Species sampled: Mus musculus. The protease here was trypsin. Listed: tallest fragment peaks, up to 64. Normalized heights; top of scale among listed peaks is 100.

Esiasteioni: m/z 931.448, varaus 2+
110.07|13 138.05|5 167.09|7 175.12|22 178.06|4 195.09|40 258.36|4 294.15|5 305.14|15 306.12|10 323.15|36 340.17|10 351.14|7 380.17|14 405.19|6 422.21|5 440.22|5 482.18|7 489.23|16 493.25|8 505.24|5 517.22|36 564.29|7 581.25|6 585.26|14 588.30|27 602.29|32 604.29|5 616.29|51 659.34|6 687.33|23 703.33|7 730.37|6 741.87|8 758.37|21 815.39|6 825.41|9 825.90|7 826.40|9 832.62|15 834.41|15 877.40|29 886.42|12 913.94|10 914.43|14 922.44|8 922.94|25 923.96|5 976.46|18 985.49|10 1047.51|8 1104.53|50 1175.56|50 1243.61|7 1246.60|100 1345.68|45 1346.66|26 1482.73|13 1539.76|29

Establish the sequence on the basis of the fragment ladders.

The precursor appears at m/z 931.448 with charge 2+; its neutral mass is 1860.881 Da.

y ions read from the C-terminal end; the starting point is water plus a proton (19.018):
y1 175.12: +156.10 = R
y? 505.24: +330.12 = a gap, not read here
y? 602.29: +97.05 = P
y? 703.33: +101.04 = T
y? 877.40: +174.07 = a mass that would fit S + S
y? 976.46: +99.06 = V
y? 1047.51: +71.05 = A
y? 1104.53: +57.02 = G
y? 1175.56: +71.03 = A
y? 1246.60: +71.04 = A
y? 1345.68: +99.08 = V
y? 1482.73: +137.05 = H
y? 1539.76: +57.03 = G
The whole peptide (MH+) lies 322.13 above the last y ion, matching a gap, not read here

In the b series, reading runs from the N-terminus and begins at a proton (1.007):
b2 195.09: +194.08 = possibly G + H
b3 323.15: +128.06 = Q
b4 380.17: +57.02 = G
b5 517.22: +137.05 = H
b6 616.29: +99.07 = V
b7 687.33: +71.04 = A
b8 758.37: +71.04 = A
b9 815.39: +57.02 = G
b10 886.42: +71.03 = A
b11 985.49: +99.07 = V

These steps get as far as [gap 194.08]QGHVAAGAV[gap 174.07]TP[gap 330.12]R, leaving the gaps open.

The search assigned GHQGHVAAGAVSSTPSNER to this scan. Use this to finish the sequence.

194.08 = GH (calculated 194.080)
174.07 = SS (calculated 174.064)
330.12 = SNE (calculated 330.118)
The whole peptide comes to 1860.883 Da, against 1860.881 measured.

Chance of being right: 99%
Matched peaks: y13 1246.60 | b6 616.29 | y11 1104.53 | y12 1175.56 | y14 1345.68 | b2 195.09 | b3 323.15 | b5 517.22 | y5 602.29 | y8 877.40 | y16 1539.76 | precursor-NH3^2 922.94 | b7 687.33 | y1 175.12 | b8 758.37 | y9 976.46 | a5 489.23 | y17^2 834.41 | b3-H2O 305.14 | b4 380.17 | y5-NH3 585.26 | y15 1482.73 | imm(H) 110.07 | b10 886.42 | b3-NH3 306.12 | b11 985.49 | y17-NH3^2 isotope 826.40 | y17-H2O^2 825.41 | b11^2 493.25 | y10 1047.51 | precursor-H2O^2 922.44 | y15^2 741.87 | y17-NH3^2 825.90 | y6 703.33 | a2 167.09 | a7 659.34 | b9 815.39 | a8 730.37 | internal-GHV 294.15 | internal-QGHV 422.21 | y4 505.24